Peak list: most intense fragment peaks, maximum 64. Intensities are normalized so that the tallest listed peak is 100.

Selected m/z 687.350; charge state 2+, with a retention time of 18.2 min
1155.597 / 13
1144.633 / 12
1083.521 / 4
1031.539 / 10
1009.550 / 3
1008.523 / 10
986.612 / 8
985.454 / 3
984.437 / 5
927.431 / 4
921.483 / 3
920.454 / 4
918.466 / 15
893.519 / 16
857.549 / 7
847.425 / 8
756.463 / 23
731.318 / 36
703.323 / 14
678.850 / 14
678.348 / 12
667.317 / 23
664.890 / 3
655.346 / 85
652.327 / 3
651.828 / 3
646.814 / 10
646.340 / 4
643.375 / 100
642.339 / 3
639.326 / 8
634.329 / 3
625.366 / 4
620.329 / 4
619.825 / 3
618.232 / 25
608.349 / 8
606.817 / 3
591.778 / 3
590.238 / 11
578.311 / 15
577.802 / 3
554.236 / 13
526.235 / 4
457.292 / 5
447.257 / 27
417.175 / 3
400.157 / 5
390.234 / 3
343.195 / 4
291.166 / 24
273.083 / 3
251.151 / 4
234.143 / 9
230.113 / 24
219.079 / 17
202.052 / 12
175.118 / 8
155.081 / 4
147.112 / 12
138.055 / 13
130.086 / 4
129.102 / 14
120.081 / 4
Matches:
1. AM(ox)FDHIPVGVGSK, 99%
Mods: oxidation on M2; Molecular formula: C61H96N16O18S; Explained intensity: 68%; Bond coverage: 10 of 12; Protein match: RNA-splicing ligase RtcB homolog (RTCB, Q9Y3I0); Position in protein: 146-158; Order not fixed by the main ion series: F3-D4, P7-V8
Labelled peaks:
147.11 → y(1) +K
234.14 → y(2) +S
291.17 → y(3) +G
390.23 → y(4) +V
447.26 → y(5) +G
643.38 → y(7) +PV
756.46 → y(8) +I
893.52 → y(9) +H
578.31 → y(11)^2 +FD
651.83 → y(12)^2 +M(ox)
219.08 → b(2) +AM(ox)
618.23 → b(5) +FDH
731.32 → b(6) +I
927.43 → b(8) +PV
1083.52 → b(10) +GV
129.10 → y(1)-18
130.09 → y(1)-17
625.37 → y(7)-18
619.83 → y(12)-64^2
155.08 → b(2)-64
417.18 → b(4)-64
554.24 → b(5)-64
667.32 → b(6)-64
920.45 → b(9)-64
590.24 → a(5)
703.32 → a(6)
655.35 → precursor-64^2
251.15 → HI internal
400.16 → FDH internal
120.08 → imm. F
620.33 → y(12)-64^2 iso1
652.33 → y(12)^2 iso1

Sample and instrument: Sample origin: Homo sapiens. The sample: run type: fraction series; strain: HEK293; material: cells; fraction: 16. MS2 fragmentation method: HCD.